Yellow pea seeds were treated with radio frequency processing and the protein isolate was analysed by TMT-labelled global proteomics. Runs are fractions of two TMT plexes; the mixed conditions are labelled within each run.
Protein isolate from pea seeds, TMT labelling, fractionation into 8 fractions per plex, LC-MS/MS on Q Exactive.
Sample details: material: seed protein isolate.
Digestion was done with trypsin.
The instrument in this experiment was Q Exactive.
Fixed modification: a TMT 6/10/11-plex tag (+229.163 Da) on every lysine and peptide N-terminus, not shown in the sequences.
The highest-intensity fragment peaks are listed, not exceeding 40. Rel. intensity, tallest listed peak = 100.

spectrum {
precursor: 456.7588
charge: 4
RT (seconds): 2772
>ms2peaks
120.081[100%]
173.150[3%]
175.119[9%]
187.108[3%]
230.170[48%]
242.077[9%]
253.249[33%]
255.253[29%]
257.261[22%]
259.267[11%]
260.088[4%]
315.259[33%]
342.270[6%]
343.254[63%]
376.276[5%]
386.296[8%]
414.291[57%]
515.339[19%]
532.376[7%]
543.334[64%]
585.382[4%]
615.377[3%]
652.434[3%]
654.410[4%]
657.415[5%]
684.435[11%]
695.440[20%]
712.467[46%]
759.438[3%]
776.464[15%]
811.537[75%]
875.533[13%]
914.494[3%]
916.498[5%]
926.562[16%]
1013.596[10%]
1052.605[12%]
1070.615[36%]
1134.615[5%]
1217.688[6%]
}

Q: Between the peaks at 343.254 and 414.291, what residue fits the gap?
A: Peak-to-peak difference 71.037; matches alanine (A), residue mass 71.037.

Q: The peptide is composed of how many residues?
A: It has 12 residues.

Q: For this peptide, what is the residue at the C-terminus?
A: R, that is, arginine.

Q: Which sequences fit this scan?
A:
#1 IAEFGSDVPM[Oxidation]KR (99%)

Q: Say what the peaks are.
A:
m/z 120.081: imm. F
m/z 175.119: y1
m/z 230.170: tag ion
m/z 242.077: int(GSD-H2O)
m/z 260.088: int(GSD)
m/z 315.259: a1
m/z 343.254: b1
m/z 386.296: a2
m/z 414.291: b2
m/z 515.339: a3
m/z 532.376: y2
m/z 543.334: b3
m/z 712.467: y4-CH4SO
m/z 759.438: y4-NH3
m/z 776.464: y4
m/z 811.537: y5-CH4SO
m/z 875.533: y5
m/z 926.562: y6-CH4SO
m/z 1013.596: y7-CH4SO
m/z 1070.615: y8-CH4SO
m/z 1134.615: y8
m/z 1217.688: y9-CH4SO